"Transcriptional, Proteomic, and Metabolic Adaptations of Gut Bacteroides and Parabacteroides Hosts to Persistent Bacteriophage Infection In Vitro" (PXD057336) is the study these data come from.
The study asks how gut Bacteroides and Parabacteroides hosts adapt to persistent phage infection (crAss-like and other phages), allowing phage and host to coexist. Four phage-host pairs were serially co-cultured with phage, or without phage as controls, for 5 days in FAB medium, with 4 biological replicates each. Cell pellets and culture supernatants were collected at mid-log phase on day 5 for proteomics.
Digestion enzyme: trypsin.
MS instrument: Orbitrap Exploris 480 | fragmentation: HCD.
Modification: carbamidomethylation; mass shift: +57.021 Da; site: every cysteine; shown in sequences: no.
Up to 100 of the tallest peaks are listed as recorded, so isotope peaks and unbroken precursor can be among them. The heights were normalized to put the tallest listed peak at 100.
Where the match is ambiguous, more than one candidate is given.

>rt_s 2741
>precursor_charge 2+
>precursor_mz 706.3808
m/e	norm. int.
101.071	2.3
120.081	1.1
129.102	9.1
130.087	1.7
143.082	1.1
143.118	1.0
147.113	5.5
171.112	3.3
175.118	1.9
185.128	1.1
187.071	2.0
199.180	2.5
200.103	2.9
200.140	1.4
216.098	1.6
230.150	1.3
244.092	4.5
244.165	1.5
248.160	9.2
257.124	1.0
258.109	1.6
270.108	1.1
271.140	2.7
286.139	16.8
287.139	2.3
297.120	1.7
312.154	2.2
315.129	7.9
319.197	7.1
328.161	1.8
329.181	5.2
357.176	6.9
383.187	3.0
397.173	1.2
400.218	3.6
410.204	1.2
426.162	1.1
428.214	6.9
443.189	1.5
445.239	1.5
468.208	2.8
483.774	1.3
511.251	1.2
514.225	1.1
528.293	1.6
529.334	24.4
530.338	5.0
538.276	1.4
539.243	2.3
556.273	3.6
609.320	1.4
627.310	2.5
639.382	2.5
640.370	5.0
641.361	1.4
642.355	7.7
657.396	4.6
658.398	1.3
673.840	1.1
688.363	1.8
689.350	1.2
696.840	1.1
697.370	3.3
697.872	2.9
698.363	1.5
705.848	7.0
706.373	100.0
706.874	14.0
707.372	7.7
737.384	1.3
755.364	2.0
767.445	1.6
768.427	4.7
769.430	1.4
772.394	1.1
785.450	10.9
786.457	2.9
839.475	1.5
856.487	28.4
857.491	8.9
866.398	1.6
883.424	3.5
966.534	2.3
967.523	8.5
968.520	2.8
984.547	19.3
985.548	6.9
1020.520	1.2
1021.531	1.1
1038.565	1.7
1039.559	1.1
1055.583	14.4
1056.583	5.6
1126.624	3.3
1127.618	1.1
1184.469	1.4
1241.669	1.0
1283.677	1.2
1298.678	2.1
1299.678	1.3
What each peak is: imm(Q) = 101.071, y1-H2O = 129.102, y1-NH3 = 130.087, int. AA = 143.082, a2 = 143.118, y1 = 147.113, b2 = 171.112, int. LA = 185.128, int. DA = 187.071, int. AQ = 200.103, y2-H2O = 230.150, int. GDA = 244.092, y2 = 248.160, int. QQ = 257.124, int. DAA = 258.109, int. AAQ = 271.140, b3 = 286.139, int. GDAA = 315.129, y3 = 319.197, int. QAQ = 328.161, a4 = 329.181, b4 = 357.176, a5 = 400.218, b5-H2O = 410.204, b5 = 428.214, y9-H2O^2 = 483.774, y10^2 = 528.293, y5 = 529.334, y5 13C = 530.338, b6-NH3 = 539.243, b6 = 556.273, b7 = 627.310, y6-H2O = 639.382, y6-NH3 = 640.370, y6 = 657.396, y6 13C = 658.398, prec-H2O^2 = 697.370, prec-H2O^2 13C = 697.872, b8 = 755.364, y7-H2O = 767.445, y7-NH3 = 768.427, y7-NH3 13C = 769.430, y7 = 785.450, y7 13C = 786.457, y8 = 856.487, y8 13C = 857.491, b9-NH3 = 866.398, b9 = 883.424, y9-H2O = 966.534, y9-NH3 = 967.523, y9-NH3 13C = 968.520, y9 = 984.547, y9 13C = 985.548, y10-NH3 = 1038.565, y10-NH3 13C = 1039.559, y10 = 1055.583, y10 13C = 1056.583, y11 = 1126.624, y11 13C = 1127.618, y13 = 1298.678, y13 13C = 1299.678
Interpretation: LGDAAQAQQPLATK 0.99
Formula: C60H102N18O21 | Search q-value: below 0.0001 | Order not fixed by the main ion series: P10-L11